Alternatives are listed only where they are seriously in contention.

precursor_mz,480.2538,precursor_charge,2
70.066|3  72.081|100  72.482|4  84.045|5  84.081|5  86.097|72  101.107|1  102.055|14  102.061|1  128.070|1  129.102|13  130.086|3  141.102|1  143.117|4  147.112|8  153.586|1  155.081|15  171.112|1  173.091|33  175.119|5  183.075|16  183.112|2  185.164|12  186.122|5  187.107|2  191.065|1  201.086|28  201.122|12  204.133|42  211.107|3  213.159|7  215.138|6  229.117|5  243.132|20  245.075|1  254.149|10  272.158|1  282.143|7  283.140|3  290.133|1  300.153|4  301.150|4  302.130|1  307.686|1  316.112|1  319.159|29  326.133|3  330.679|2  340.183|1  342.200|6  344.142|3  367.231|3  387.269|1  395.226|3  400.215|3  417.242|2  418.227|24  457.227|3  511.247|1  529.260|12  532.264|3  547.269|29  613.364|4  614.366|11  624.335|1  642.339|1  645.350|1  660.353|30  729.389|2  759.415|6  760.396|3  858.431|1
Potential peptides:
  EAVLEVDGK 0.99
Chemical formula: C41H70N10O16 | Calculated mass: 958.4971 Da | Precursor error: -4.2 ppm | Matched intensity: 87% | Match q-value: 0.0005 | Protein's organism: Nitrospira moscoviensis | Precursor neutral mass: 958.493 Da
Annotation: 147.112 is y1+; 204.133 is y2+; 319.159 is y3+; 418.227 is y4+; 547.269 is y5+; 660.353 is y6+; 330.679 is y6++; 759.415 is y7+; 201.086 is b2+; 300.153 is b3+; 129.102 is y1-H2O+; 130.086 is y1-NH3+; 186.122 is y2-H2O+; 187.107 is y2-NH3+; 301.150 is y3-H2O+; 302.130 is y3-NH3+; 400.215 is y4-H2O+; 529.260 is y5-H2O+; 642.339 is y6-H2O+; 183.075 is b2-H2O+; 282.143 is b3-H2O+; 395.226 is b4-H2O+; 102.055 is a1+; 173.091 is a2+; 272.158 is a3+; 143.117 is int(AV-CO); 171.112 is int(AV); 185.164 is int(VL-CO); 201.122 is int(EV-CO); 211.107 is int(EV-H2O); 213.159 is int(VL); 215.138 is int(LE-CO); 229.117 is int(EV); 243.132 is int(LE); 326.133 is int(EVD-H2O); 342.200 is int(VLE); 344.142 is int(EVD); 457.227 is int(LEVD); 72.081 is immonium V; 84.045 is immonium E-H2O; 84.081 is immonium K-NH3; 86.097 is immonium L/I; 101.107 is immonium K

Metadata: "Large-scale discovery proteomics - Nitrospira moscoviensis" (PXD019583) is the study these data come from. In terms of species, the sample is from Nitrospira moscoviensis. Sample details: run type: fraction series; strain: M-1; genome: NZ_CP011801.1; material: cells; medium: NOB mineral salts medium with nitrite; setting: membrane bioreactor, steady state; extract: soluble protein fraction, high pH reversed-phase fractionated; fraction: high pH fraction 1. Digestion enzyme: trypsin. Mass spectrometer used: Q Exactive.